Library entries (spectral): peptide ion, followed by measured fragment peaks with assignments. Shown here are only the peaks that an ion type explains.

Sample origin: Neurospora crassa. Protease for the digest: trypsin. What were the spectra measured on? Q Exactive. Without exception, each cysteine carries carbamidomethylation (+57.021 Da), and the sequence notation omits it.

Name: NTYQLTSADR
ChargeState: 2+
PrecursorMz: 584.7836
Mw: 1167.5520
mass: [101.072,112.088,136.076,157.109,158.093,171.077,175.120,187.072,188.104,189.088,198.088,215.139,216.099,273.120,290.146,292.130,344.158,361.149,361.186,379.161,431.191,448.218,490.196,549.262,644.339,662.350,772.387,773.383,790.407,935.447,953.468]
rel_int: [0.13,0.02,1.00,0.02,0.07,0.15,0.63,0.02,0.21,0.02,0.12,0.02,0.22,0.05,0.03,0.15,0.03,0.06,0.03,0.03,0.02,0.14,0.02,0.36,0.02,0.42,0.06,0.13,0.26,0.02,0.24]
annotation: ["imm. Q","imm. R-NH3","imm. Y","y1-H2O","y1-NH3","internal TS-H2O","y1","internal AD","a2","internal TS","b2-H2O","internal LT","b2","y2-NH3","y2","internal YQ","y3-NH3","b3-H2O","y3","b3","y4-NH3","y4","b4-NH3","y5","y6-H2O","y6","y7-H2O","y7-NH3","y7","y8-H2O","y8"]
Assignment confidence: very high, 99%

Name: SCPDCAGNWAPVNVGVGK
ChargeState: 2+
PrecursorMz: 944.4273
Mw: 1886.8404
mass: [129.103,130.087,133.044,141.103,147.113,159.091,169.097,185.092,186.124,197.129,204.135,213.088,214.119,220.076,232.076,248.071,271.141,303.204,311.172,345.122,360.225,370.212,373.119,410.242,444.154,459.292,501.175,556.305,566.333,573.340,615.219,752.430,769.458,840.493,1026.562,1197.627]
rel_int: [0.28,0.04,0.04,0.04,0.06,0.04,0.03,0.02,0.10,0.10,0.42,0.18,0.04,0.09,0.05,0.33,0.03,0.05,0.24,0.04,0.54,0.04,0.43,0.11,0.15,0.25,0.05,0.12,0.11,0.26,0.15,0.05,1.00,0.43,0.11,0.06]
annotation: ["y1-H2O","y1-NH3","imm. C(cam)","internal AP-CO","y1","imm. W","internal AP","internal PD-CO","y2-H2O","internal PV","y2","internal PD","internal VN","a2","internal CA","b2","internal NVG","y3","internal PVN","b3","y4","internal VNVG","internal CPD","internal PVNV","internal PDCA","y5","internal PDCAG","y6-NH3","internal PVNVGV","y6","internal PDCAGN","y8-NH3","y8","y9","y10","y12"]
Assignment confidence: very high, 99%